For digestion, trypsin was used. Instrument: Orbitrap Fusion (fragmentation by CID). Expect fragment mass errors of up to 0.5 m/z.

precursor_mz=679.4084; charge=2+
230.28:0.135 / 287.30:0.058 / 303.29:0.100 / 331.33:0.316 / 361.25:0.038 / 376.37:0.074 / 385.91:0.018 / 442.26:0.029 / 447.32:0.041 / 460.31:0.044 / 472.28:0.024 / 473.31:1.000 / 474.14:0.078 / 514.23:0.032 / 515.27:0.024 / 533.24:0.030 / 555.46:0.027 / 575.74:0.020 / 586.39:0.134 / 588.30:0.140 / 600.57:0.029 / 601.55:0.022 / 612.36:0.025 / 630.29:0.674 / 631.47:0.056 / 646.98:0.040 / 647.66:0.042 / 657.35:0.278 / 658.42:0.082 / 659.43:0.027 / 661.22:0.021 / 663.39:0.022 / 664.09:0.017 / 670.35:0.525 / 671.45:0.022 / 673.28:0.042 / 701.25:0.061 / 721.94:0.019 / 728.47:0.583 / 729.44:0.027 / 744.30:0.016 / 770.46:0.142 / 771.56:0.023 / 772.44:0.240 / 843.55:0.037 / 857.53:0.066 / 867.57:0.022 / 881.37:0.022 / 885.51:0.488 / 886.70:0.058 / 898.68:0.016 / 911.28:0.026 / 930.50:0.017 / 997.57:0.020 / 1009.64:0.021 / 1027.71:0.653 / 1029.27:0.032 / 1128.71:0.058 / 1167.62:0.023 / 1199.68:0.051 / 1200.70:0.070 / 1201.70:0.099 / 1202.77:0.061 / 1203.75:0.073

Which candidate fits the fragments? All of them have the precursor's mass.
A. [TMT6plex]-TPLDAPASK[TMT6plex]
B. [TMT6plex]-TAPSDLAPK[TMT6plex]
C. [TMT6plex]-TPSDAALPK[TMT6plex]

C, namely [TMT6plex]-TPSDAALPK[TMT6plex].

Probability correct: 99%
Labelled peaks:
m/z 376.37: y1 +K[TMT6plex]
m/z 473.31: y2 +P
m/z 586.39: y3 +L
m/z 657.35: y4 +A
m/z 728.47: y5 +A
m/z 843.55: y6 +D
m/z 1027.71: y8 +PS
m/z 331.33: b1 +[TMT6plex]-T
m/z 630.29: b4 +PSD
m/z 701.25: b5 +A
m/z 772.44: b6 +A
m/z 885.51: b7 +L
m/z 1009.64: y8-H2O
m/z 612.36: b4-H2O
m/z 867.57: b7-H2O
m/z 303.29: a1
m/z 857.53: a7
m/z 670.35: precursor-H2O²⁺
m/z 474.14: y2+i
m/z 631.47: b4+i
m/z 658.42: y4+i
m/z 729.44: y5+i
m/z 886.70: b7+i